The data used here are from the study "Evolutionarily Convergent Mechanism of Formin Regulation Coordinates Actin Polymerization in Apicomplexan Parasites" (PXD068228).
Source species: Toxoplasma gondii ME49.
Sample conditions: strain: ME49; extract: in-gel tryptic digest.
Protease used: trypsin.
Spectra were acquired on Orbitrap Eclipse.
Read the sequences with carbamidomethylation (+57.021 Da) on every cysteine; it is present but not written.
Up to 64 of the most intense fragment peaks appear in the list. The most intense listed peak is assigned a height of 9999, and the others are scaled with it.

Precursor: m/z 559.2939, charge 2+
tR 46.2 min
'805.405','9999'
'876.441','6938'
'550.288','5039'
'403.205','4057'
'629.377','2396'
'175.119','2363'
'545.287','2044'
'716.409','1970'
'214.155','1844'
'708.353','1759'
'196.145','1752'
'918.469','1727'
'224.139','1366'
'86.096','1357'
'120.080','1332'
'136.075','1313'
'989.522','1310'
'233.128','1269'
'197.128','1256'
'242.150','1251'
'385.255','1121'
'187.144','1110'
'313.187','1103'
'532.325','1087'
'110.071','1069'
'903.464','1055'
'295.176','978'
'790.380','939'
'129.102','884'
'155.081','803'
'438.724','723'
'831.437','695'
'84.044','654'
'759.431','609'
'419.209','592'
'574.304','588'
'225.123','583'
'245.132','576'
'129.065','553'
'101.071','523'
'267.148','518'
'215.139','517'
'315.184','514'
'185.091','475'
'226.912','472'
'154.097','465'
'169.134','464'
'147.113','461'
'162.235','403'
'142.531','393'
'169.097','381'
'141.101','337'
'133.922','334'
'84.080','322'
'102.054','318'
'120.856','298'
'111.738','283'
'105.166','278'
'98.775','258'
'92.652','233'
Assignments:
| m/z | ion |
|---|---|
| 175.12 | y1 +R |
| 385.26 | y3 +PI |
| 545.29 | y4 +C |
| 708.35 | y5 +Y |
| 805.41 | y6 +P |
| 403.21 | y6++ |
| 876.44 | y7 +A |
| 438.72 | y7++ |
| 989.52 | y8 +L |
| 242.15 | b2 +QL |
| 313.19 | b3 +A |
| 224.14 | b2-H2O |
| 225.12 | b2-NH3 |
| 295.18 | b3-H2O |
| 101.07 | a1 |
| 214.16 | a2 |
| 550.29 | parent-H2O++ |
| 141.10 | internal-AP-CO |
| 169.10 | internal-AP |
| 84.04 | imm Q-NH3 |
| 86.10 | imm L/I |
| 136.08 | imm Y |
Peptide call: QLAPYCPIR (99%)
Chemical formula: C50H80N14O13S | Theoretical neutral mass: 1116.5750 Da | Share of listed intensity explained: 62% | Bonds covered: 7 of 8 | Protein's organism: Toxoplasma gondii | Neutral mass: 1116.573 Da